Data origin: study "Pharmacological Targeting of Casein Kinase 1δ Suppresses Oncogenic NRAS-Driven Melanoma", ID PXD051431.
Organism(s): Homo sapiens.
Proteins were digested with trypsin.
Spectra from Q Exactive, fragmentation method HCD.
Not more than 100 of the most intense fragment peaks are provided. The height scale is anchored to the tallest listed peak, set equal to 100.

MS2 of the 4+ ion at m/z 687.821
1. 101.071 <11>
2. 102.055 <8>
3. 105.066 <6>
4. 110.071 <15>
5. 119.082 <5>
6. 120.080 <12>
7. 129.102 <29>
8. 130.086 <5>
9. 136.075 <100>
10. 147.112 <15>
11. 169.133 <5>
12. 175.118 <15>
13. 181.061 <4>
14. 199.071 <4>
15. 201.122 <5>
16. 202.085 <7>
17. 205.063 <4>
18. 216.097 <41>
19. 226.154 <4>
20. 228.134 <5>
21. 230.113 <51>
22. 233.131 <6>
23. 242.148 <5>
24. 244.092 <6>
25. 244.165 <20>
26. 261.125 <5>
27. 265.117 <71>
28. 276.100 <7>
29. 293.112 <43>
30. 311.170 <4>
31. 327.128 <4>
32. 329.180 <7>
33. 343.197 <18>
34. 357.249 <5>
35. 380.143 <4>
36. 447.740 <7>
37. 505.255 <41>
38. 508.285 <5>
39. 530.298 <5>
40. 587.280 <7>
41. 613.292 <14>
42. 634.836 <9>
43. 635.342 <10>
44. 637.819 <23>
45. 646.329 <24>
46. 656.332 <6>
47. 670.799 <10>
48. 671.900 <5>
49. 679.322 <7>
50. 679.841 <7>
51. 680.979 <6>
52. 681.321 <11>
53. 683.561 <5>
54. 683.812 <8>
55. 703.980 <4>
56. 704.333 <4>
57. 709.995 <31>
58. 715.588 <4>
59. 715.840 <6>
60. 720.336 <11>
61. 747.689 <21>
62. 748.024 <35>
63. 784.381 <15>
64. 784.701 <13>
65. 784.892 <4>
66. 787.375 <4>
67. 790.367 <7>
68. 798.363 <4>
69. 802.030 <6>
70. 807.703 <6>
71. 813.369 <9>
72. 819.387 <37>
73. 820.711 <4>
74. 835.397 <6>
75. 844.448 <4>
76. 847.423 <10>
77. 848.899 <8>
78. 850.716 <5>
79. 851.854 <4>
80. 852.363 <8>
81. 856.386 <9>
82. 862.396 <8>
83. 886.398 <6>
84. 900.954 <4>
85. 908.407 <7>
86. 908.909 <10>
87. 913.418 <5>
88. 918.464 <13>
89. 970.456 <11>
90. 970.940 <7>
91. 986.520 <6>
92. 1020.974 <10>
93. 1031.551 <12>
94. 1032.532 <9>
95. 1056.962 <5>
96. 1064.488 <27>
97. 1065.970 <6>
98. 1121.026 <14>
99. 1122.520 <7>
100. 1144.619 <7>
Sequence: YESQLSTNEEKVDTDDRTEGYLR (almost certain, 99%)
Calculated mass: 2747.2522 Da
Intensity explained: 54%
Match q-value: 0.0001
Order not fixed by the main ion series: T14-D15, R17-E19, G20-L22
Fragment assignments: 136.08: immonium Y; 265.12: a2+; 293.11: b2+; 505.26: y8++; 216.10: internal SQ; 819.39: y21+++; 748.02: y19+++ M+1; 710.00: y18+++; 1064.49: y18++; 747.69: y19+++; 784.38: y13++; 175.12: y1+; 613.29: y10++; 1121.03: y19++; 101.07: immonium Q; 720.34: y12++; 970.46: y16++; 1020.97: y17++; 670.80: y11++; 102.06: immonium E; 683.81: precursor-NH3++++ M+1; 862.40: y22+++; 848.90: y14++; 329.18: internal SQL; 790.37: y20+++; 447.74: y7++; 244.09: internal NE; 680.98: y17+++; 913.42: y15++; 201.12: internal LS; 508.29: y4+; 242.15: internal QL; 683.56: precursor-NH3++++; 380.14: b3+; 311.17: internal SQL-H2O
Probably co-isolated: TQILAASYELHK (2+), giving 147.11: y1+; 230.11: b2+; 343.20: b3+; 847.42: y7+; 918.46: y8+; 1031.55: y9+